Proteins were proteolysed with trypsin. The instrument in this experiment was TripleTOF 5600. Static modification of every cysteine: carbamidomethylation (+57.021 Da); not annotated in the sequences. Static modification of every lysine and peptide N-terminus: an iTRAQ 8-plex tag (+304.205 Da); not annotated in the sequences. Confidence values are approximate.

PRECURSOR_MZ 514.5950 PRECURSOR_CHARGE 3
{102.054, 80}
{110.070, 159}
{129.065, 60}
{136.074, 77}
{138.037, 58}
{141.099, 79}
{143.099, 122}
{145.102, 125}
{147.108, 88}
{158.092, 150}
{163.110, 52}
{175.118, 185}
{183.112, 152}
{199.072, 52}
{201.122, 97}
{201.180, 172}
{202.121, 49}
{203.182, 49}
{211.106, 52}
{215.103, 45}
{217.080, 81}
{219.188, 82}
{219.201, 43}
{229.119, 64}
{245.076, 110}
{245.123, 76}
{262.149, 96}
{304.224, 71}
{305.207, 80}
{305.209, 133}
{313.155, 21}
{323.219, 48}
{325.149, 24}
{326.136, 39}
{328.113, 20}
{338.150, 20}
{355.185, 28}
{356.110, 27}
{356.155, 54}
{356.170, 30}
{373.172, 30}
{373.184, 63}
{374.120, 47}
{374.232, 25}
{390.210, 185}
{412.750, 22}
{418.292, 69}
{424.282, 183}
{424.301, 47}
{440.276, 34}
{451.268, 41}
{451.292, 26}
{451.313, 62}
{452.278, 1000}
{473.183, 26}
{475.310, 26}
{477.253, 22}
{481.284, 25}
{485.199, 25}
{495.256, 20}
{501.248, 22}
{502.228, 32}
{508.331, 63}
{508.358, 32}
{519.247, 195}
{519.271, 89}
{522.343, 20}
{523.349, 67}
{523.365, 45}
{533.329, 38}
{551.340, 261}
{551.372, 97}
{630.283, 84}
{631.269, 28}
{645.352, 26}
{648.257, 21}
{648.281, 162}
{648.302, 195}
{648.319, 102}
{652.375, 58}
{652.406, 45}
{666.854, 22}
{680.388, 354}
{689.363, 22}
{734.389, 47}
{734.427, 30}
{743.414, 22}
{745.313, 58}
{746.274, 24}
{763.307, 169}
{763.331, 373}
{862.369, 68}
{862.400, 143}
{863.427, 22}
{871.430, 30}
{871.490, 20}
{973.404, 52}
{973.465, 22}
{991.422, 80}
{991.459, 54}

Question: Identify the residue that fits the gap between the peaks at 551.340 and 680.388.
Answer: A gap of 129.048 fits glutamate (E), residue mass 129.043.

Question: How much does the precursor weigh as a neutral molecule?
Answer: Mass (neutral) 1540.763 Da, computed as (m/z − 1.00728) × 3.

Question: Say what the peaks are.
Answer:
  102.054 imm E
  158.092 y1-17
  175.118 y1
  201.122 int. VE-28
  211.106 int. VE-18
  215.103 int. VD
  217.080 int. DE-28
  229.119 int. VE
  245.076 int. DE
  245.123 y2-17
  262.149 y2
  305.209 whole tag
  373.184 y3-17
  374.120 int. DEE
  390.210 y3
  424.282 a1
  452.278 b1
  473.183 int. EVDE
  501.248 y4-18
  502.228 y4-17
  519.247 y4
  523.349 a2
  533.329 b2-18
  551.340 b2
  630.283 y5-18
  631.269 y5-17
  648.302 y5
  652.406 a3
  680.388 b3
  745.313 y6-18
  763.331 y6
  862.400 y7
  973.404 y8-18
  991.422 y8

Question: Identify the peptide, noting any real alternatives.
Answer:
1. FVEVDEEQSR, probability 99%

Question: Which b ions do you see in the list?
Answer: b1, b2 and b3.